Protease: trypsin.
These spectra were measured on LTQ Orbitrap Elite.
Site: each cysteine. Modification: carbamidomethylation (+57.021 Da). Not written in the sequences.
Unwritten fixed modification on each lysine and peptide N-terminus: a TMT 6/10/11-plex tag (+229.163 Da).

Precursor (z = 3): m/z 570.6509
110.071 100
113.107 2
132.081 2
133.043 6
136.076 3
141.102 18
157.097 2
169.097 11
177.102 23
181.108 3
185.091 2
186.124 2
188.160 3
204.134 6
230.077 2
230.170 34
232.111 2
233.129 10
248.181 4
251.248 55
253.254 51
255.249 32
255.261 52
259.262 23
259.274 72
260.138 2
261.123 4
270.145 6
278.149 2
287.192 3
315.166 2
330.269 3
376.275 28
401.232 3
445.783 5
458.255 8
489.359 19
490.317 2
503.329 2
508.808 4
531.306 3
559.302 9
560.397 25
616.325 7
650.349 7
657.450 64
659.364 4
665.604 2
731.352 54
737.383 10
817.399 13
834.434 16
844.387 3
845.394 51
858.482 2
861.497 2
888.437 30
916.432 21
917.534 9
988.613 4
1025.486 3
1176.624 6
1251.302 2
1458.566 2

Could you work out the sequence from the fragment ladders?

A precursor at m/z 570.6509 with charge 3+ means a neutral mass of 1708.931 Da.

y-ion series, C-terminus onward, starting at 19.018 (water plus a proton):
y1 376.275: +357.257 = K(+229.16)
y2 489.359: +113.084 = L/I
y3 560.397: +71.038 = A
y4 657.450: +97.053 = P
Intact peptide (MH+) less the final y ion: 1052.49 = residues left unassigned

We read the b series from the N-terminus, starting from a proton (1.007):
b1 287.192: +286.185 = G with the terminal +229.16
b ion 401.232: +114.040 = maybe N, or G + G
b ion 458.255: +57.023 = G
b ion 559.302: +101.047 = T
b ion 616.325: +57.023 = G
b ion 731.352: +115.027 = D
b ion 845.394: +114.042 = N
b ion 916.432: +71.038 = A

Across the two ladders, b 916.432 to the complement of y 657.450: 137.06 = H

Partial sequence: G[gap 114.040]GTGDNAHPALK. I and L are not distinguished.

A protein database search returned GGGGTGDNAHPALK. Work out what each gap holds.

Gap 114.040 -> GG (114.043)
Calculated mass 1708.926 Da; observed 1708.931 Da.

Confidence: confident, 99%
Ions assigned: 376.275 is y1 +K | 489.359 is y2 +L | 560.397 is y3 +A | 657.450 is y4 +P | 287.192 is b1 +G | 401.232 is b3 +GG | 458.255 is b4 +G | 559.302 is b5 +T | 616.325 is b6 +G | 731.352 is b7 +D | 845.394 is b8 +N | 916.432 is b9 +A | 531.306 is a5 | 817.399 is a8 | 888.437 is a9 | 141.102 is internal-PA-CO | 169.097 is internal-PA | 230.077 is internal-DN | 110.071 is Imm-H | 230.170 is whole tag